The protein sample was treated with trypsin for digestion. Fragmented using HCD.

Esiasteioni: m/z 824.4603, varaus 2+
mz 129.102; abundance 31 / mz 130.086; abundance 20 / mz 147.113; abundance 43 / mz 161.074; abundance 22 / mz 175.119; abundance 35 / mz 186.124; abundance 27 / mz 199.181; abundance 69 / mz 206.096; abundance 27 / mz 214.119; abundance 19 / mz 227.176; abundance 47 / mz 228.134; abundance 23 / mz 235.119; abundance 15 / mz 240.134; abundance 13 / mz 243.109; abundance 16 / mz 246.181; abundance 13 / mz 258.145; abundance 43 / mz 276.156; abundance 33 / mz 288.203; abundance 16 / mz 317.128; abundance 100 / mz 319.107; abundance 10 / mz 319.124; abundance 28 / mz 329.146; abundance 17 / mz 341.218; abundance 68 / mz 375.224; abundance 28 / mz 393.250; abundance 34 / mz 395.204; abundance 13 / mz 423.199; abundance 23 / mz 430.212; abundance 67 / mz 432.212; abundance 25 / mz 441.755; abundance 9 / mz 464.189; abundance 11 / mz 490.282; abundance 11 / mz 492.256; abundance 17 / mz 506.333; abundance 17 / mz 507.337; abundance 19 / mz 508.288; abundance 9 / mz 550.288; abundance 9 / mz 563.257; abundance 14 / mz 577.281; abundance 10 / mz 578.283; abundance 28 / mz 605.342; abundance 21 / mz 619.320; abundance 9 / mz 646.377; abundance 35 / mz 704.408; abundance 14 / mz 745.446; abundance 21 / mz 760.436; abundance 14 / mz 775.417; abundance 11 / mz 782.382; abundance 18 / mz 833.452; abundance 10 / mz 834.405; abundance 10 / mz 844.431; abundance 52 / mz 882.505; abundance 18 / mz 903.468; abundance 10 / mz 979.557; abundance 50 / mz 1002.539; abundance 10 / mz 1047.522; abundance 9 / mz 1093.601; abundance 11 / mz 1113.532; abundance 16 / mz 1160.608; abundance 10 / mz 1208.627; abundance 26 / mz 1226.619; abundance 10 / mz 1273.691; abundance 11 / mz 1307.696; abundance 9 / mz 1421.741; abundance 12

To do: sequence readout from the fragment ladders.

Precursor record: m/z 824.4603 | charge 2+ | neutral mass 1646.906 Da.

Take water plus a proton (19.018) as the start and read the y series from the C-terminus:
y1 147.113: +128.095 = K
y2 276.156: +129.043 = E
y3 375.224: +99.068 = V
y? 646.377: +271.153 = a gap (residues unknown)
y? 745.446: +99.069 = V
y? 882.505: +137.059 = H
y? 979.557: +97.052 = P
y? 1093.601: +114.044 = N
y? 1208.627: +115.026 = D
y? 1307.696: +99.069 = V
y? 1421.741: +114.045 = N
Going from the last y ion to the whole peptide (MH+): 226.17 = perhaps L/I + L/I

b ions, from the N-terminus, starting at a proton (1.007):
b2 227.176: +226.169 = perhaps L/I + L/I
b3 341.218: +114.042 = N
b? 903.468: +562.250 = a gap (residues unknown)
b? 1002.539: +99.071 = V
b? 1160.608: +158.069 = a gap that fits A + S, or G + T (order open)
b? 1273.691: +113.083 = L/I
From the final b ion to the whole peptide (MH+ minus water): 356.21 = a gap (residues unknown)

What the steps support is [226.169]NVDNPHV[158.069]LVEK; they leave the rest open. Each L may be isoleucine.

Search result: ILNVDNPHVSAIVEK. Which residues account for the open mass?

IL weighs 226.168, for the gap of 226.169.
SA weighs 158.069, for the gap of 158.069.
Peptide mass: 1646.899 Da (calculated).

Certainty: firm
Peaks accounted for: {"199.181": "a2", "341.218": "b3", "979.557": "y9", "227.176": "b2", "147.113": "y1", "258.145": "y2-H2O", "646.377": "y6", "276.156": "y2", "129.102": "y1-H2O", "375.224": "y3", "1208.627": "y11", "605.342": "int(PHVSAI)", "745.446": "y7", "130.086": "y1-NH3", "882.505": "y8", "492.256": "int(PHVSA)", "329.146": "int(NVD)", "395.204": "int(HVSA)", "1421.741": "y13", "490.282": "y9²⁺", "1273.691": "b12", "1093.601": "y10", "464.189": "int(DNPH)", "1160.608": "b11", "903.468": "b8", "1002.539": "b9", "441.755": "y8²⁺", "1307.696": "y12"}